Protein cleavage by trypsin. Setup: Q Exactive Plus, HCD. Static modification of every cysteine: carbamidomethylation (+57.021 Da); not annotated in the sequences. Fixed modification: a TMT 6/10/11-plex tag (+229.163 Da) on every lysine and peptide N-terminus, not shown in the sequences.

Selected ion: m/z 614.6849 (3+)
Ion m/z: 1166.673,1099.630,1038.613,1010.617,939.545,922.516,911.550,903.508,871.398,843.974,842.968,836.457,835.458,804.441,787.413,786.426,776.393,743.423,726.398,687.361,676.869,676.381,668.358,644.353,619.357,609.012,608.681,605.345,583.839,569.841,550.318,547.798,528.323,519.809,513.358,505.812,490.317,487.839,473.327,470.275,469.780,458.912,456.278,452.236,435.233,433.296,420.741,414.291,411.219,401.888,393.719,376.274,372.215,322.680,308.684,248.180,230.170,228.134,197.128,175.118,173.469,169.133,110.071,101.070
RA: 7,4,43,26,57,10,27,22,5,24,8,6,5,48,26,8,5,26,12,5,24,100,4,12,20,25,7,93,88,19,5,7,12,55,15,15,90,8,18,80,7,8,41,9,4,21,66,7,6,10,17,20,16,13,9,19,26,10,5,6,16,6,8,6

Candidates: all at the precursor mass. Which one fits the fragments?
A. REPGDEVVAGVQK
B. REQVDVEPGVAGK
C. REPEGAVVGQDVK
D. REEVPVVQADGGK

Answer: D
For the b and y ions, the match counts are 1 for A, 2 for B, 2 for C and 22 for D.

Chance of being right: 99%
Assignments: 376.274 y1; 433.296 y2; 490.317 y3; 605.345 y4; 676.381 y5; 804.441 y6; 903.508 y7; 1099.630 y9; 550.318 y9(2+); 644.353 b3; 322.680 b3(2+); 743.423 b4; 372.215 b4(2+); 420.741 b5(2+); 939.545 b6; 470.275 b6(2+); 1038.613 b7; 519.809 b7(2+); 1166.673 b8; 583.839 b8(2+); 619.357 b9(2+); 676.869 b10(2+); 786.426 y6-18; 787.413 y6-17; 393.719 y6-18(2+); 726.398 b4-17; 922.516 b6-17; 668.358 b10-17(2+); 911.550 a6; 1010.617 a7; 608.681 prec-18(3+); 609.012 prec-17(3+); 169.133 VP-28 internal; 197.128 VP internal; 228.134 VQ internal; 101.070 Q immonium; 230.170 cleaved tag